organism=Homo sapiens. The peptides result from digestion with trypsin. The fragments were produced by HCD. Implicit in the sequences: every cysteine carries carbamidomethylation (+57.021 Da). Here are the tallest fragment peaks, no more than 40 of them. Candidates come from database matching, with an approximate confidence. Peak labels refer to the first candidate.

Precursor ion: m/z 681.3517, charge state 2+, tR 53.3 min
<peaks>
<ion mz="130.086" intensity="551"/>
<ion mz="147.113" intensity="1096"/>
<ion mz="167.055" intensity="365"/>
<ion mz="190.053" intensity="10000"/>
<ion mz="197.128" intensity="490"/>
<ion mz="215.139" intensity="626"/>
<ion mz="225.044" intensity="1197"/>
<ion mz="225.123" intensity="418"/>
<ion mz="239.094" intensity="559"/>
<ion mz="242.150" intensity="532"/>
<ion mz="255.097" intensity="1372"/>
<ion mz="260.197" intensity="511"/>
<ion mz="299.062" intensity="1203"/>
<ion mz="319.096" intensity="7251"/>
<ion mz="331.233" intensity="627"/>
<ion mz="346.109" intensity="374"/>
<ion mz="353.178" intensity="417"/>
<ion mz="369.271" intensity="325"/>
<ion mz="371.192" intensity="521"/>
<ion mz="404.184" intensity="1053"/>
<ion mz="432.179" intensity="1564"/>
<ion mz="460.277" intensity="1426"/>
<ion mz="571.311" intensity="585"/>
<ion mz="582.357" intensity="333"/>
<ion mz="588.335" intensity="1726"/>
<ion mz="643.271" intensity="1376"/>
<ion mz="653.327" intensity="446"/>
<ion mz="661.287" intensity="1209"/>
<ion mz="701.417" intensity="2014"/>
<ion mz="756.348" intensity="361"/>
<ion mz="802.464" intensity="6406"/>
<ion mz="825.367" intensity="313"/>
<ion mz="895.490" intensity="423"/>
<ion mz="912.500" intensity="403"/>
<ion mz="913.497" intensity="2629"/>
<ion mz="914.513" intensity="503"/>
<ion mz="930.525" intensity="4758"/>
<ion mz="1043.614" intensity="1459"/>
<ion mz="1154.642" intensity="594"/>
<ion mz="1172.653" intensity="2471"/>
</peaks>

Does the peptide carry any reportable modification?
Yes. To report: acetylation on the N-terminus and oxidation on M1.

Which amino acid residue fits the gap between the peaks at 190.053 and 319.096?
The distance between the peaks is 129.043, which fits the residue mass of glutamate (E), 129.043.

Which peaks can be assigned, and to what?
m/z 147.11: y(1) +K
m/z 260.20: y(2) +L
m/z 331.23: y(3) +A
m/z 460.28: y(4) +E
m/z 588.34: y(5) +Q
m/z 701.42: y(6) +L
m/z 802.46: y(7) +T
m/z 930.53: y(8) +Q
m/z 1043.61: y(9) +L
m/z 1172.65: y(10) +E
m/z 190.05: b(1) +[Acetyl]-M[Oxidation]
m/z 319.10: b(2) +E
m/z 432.18: b(3) +L
m/z 661.29: b(5) +QT
m/z 130.09: y(1)-NH3
m/z 571.31: y(5)-NH3
m/z 913.50: y(8)-NH3
m/z 1154.64: y(10)-H2O
m/z 255.10: b(2)-CH4SO
m/z 643.27: b(5)-H2O
m/z 404.18: a(3)
m/z 197.13: internal TL-H2O
m/z 215.14: internal TL
m/z 242.15: internal LQ
m/z 371.19: internal ELQ

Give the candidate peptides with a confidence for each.
[Acetyl]-M[Oxidation]ELQTLQEALK - high, 99%

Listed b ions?
b1, b2, b3 and b5.

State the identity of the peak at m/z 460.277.
The m/z 460.277 peak is y(4), meaning the last 4 residues (EALK), charge 1+.